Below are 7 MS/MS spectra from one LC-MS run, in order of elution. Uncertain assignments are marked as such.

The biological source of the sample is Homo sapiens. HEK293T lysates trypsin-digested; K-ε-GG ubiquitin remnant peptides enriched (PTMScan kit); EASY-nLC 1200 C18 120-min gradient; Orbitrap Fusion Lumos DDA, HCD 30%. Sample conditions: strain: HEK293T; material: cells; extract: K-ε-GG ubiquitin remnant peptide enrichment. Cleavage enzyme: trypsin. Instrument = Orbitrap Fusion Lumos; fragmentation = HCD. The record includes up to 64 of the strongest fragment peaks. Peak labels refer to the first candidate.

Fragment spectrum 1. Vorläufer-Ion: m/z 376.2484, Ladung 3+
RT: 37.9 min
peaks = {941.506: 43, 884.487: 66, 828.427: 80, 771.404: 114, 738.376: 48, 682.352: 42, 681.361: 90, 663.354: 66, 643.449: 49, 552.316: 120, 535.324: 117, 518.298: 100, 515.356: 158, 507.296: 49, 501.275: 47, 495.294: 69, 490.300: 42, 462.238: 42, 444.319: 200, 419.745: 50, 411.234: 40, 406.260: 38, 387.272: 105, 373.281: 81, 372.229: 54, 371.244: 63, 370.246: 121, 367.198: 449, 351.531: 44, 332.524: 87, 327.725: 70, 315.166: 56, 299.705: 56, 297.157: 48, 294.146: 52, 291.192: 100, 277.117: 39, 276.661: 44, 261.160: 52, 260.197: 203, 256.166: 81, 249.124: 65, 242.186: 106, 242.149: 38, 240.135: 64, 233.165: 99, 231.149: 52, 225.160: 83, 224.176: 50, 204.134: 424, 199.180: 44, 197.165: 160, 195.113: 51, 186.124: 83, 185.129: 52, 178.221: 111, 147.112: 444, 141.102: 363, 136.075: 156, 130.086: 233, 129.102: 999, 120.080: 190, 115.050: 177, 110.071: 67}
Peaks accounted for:
147.112 y1 +K
260.197 y2 +L
373.281 y3 +L
444.319 y4 +A
515.356 y5 +A
242.186 b2 +KL
370.246 b3 +Q
129.102 y1-18
130.086 y1-17
224.176 b2-18
225.160 b2-17
256.166 internal AAL
Candidates:
* KLQK[GG]AALLK, 95%
Formula: C51H95N15O13; Calculated monoisotopic mass: 1125.7234 Da; Matched intensity: 36%; Bonds covered: 7 of 8; Species: Homo sapiens; Order not fixed by the main ion series: K1-L2

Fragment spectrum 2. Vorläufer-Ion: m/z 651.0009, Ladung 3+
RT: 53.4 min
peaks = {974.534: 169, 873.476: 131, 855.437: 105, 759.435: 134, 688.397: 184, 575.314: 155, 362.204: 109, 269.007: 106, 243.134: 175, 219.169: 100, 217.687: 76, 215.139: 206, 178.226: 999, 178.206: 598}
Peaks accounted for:
362.204 y3 +SQK
575.314 y5 +NV
688.397 y6 +L
759.435 y7 +A
873.476 y8 +N
974.534 y9 +T
243.134 b2 +LE
215.139 a2
Candidates:
* LESFNGSK[GG]TNALNVSQK, 90%
Formula: C82H135N25O30; Calculated monoisotopic mass: 1949.9807 Da; Matched intensity: 39%; Bonds covered: 7 of 16; Species: Homo sapiens; Order not fixed by the main ion series: L1-E2, S3-K8, N13-V14, S15-K17

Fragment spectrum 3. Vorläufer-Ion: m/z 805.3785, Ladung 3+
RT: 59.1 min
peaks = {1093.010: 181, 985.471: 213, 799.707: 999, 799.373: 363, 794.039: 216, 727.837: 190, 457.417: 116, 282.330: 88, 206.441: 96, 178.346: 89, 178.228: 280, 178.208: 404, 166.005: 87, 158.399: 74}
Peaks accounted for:
727.837 y11^2+
985.471 y14^2+ +C[Carbamidomethyl]LK[GG]
1093.010 y16^2+ +SQ
799.373 p-18^3+
799.707 p-17^3+
Candidates:
* QTSQC[Carbamidomethyl]LK[GG]NLETFC[Carbamidomethyl]EETRR, 60%

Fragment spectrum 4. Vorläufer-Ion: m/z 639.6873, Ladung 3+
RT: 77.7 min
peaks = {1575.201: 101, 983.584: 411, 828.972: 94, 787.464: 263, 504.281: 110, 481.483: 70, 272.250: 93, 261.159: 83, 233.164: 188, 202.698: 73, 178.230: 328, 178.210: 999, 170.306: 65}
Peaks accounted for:
504.281 y4
787.464 y7 +GLL
983.584 y9 +PV
261.159 b2 +FL
233.164 a2
Candidates:
* FLNDTTK[GG]PVGLLLSER, 90%
Formula: C85H141N23O27; Calculated monoisotopic mass: 1916.0367 Da; Matched intensity: 37%; Bonds covered: 4 of 15; Species: Homo sapiens; Order not fixed by the main ion series: F1-L2, N3-K7, P8-V9, G10-L12, L13-R16

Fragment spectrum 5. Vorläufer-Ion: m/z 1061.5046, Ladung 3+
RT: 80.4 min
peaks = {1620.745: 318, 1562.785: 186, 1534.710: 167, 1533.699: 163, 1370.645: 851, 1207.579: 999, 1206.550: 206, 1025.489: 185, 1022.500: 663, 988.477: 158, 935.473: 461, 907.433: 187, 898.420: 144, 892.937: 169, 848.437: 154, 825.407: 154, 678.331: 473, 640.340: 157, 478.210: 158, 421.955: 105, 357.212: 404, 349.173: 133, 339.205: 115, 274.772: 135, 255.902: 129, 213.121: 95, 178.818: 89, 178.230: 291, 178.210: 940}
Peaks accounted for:
349.173 y3 +DSK
478.210 y4 +E
678.331 y6 +SL
848.437 y8 +GL
935.473 y9 +S
1022.500 y10 +S
1207.579 y12 +GQ
1370.645 y13 +Y
1533.699 y14 +Y
1620.745 y15 +S
357.212 b3 +KVE
640.340 b5 +PW
1562.785 b11
825.407 b12^2+ +S
988.477 b14^2+ +YY
339.205 b3-18
898.420 b13-17^2+
1534.710 y14 isotope
Candidates:
* KVEPWK[GG]EQFFESYYGQSSGLSLEDSK, 90%
Formula: C144H208N34O48; Calculated monoisotopic mass: 3181.4880 Da; Matched intensity: 70%; Bonds covered: 12 of 25; Species: Homo sapiens; Order not fixed by the main ion series: K1-E3, P4-W5, K6-E11, G15-Q16, G19-L20, S21-L22, D24-K26

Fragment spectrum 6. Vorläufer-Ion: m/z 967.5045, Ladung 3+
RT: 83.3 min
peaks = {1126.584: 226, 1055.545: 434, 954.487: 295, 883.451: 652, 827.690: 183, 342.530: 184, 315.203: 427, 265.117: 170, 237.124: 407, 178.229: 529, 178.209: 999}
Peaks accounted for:
315.203 y3 +PAK
883.451 y8
954.487 y9 +A
1055.545 y10 +T
265.117 b2 +TY
237.124 a2
Candidates:
* TYNASITLQQQLK[GG]ELTAPDENIPAK, 60%

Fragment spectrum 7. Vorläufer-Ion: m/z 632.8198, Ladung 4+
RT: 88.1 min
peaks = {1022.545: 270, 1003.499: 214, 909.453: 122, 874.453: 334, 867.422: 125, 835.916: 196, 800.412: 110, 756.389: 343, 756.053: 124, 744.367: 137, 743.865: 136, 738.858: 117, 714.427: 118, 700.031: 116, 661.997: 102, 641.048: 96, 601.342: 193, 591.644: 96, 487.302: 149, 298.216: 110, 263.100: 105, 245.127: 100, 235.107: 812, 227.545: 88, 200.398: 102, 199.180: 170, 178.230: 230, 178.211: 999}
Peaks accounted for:
487.302 y4
601.342 y5 +N
714.427 y6 +L
874.453 y7 +C[Carbamidomethyl]
1003.499 y8 +E
756.053 y18^3+
263.100 b2 +DF
235.107 a2
Candidates:
* DFGLLHLEQTEK[GG]EC[Carbamidomethyl]LNQLAR, 90%
Formula: C108H174N32O36S; Calculated monoisotopic mass: 2527.2489 Da; Matched intensity: 35%; Bonds covered: 6 of 19; Species: Homo sapiens; Order not fixed by the main ion series: D1-F2, G3-K12, Q17-R20